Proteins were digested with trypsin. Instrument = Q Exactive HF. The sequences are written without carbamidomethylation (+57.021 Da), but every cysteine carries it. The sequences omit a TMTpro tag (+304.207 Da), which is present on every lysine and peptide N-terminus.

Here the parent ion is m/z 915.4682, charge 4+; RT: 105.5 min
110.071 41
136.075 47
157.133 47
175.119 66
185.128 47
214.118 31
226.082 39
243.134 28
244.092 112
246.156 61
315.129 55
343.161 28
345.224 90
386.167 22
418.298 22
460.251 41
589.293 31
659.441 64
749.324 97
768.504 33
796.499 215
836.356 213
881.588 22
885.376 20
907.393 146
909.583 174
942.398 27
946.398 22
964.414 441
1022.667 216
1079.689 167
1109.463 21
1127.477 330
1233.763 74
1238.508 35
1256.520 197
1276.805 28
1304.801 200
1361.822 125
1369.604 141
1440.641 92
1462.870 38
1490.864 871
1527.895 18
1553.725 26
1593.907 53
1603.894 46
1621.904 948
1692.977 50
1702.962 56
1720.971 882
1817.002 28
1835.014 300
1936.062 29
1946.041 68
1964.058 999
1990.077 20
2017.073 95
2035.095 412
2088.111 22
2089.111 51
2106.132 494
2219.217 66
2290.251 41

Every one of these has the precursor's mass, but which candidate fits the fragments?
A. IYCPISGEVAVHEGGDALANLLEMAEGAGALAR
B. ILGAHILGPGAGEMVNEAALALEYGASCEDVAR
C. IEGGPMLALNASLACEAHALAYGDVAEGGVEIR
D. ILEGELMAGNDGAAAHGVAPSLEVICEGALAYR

B, namely ILGAHILGPGAGEMVNEAALALEYGASCEDVAR.

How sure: confident, 99%
Ion assignments:
b_17 1964.058
b_14 1621.904
b_15 1720.971
b_13 1490.864
b_19 2106.132
y_9 964.414
b_18 2035.095
y_10 1127.477
b_16 1835.014
b_7 1022.667
b_5 796.499
y_7 836.356
b_11 1304.801
y_11 1256.520
b_6 909.583
b_8 1079.689
y_8 907.393
y_12 1369.604
b_12 1361.822
int NE 244.092
y_6 749.324
b_18-H2O 2017.073
y_13 1440.641
y_3 345.224
b_10 1233.763
b_17-H2O 1946.041
b_20 2219.217
y_1 175.119
b_4 659.441
y_2 246.156
b_15-H2O 1702.962
int NEA 315.129
a_14 1593.907
b_19-NH3 2089.111
a_15 1692.977
Y immonium 136.075
int AL 185.128
int AL-CO 157.133
b_14-H2O 1603.894
b_21 2290.251
H immonium 110.071
y_4 460.251
int NE-H2O 226.082
a_13 1462.870
y_11-H2O 1238.508
a_5 768.504
y_5 589.293
int VN 214.118
a_17 1936.062
b_16-H2O 1817.002
a_11 1276.805
int VNE 343.161
int LE 243.134
y_14 1553.725
b_1 418.298
a_6 881.588
b_19-H2O 2088.111
y_9-H2O 946.398
int NEAA 386.167
y_10-H2O 1109.463